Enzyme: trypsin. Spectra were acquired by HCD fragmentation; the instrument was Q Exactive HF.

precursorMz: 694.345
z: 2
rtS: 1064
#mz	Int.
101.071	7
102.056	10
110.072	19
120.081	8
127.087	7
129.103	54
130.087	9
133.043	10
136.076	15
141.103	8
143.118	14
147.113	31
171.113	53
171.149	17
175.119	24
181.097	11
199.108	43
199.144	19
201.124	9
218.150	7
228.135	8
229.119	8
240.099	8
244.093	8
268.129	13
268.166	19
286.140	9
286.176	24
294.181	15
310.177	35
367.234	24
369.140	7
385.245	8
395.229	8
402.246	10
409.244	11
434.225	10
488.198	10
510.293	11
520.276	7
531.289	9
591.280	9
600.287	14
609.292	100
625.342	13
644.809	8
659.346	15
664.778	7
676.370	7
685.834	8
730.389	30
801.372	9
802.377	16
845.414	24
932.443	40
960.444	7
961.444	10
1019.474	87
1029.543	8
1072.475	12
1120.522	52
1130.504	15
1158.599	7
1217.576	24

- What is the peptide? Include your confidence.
  VAPTSSDAQENIR, near certain

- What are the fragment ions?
  y11 2+	609.292
y9	1019.474
b2	171.113
y10	1120.522
int PT	199.108
y8	932.443
y6	730.389
y11	1217.576
y7	845.414
y1	175.119
b3	268.166
y5	659.346
y11-H2O 2+	600.287
a2	143.118
int PTS-H2O	268.129
int PT-H2O	181.097
y3	402.246
int PTSSD	488.198
imm. E	102.056
y4	531.289
int PTS	286.140
int EN	244.093
parent-NH3 2+	685.834
y12 2+	644.809
int NI	228.135
imm. Q	101.071

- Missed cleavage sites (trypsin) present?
  No.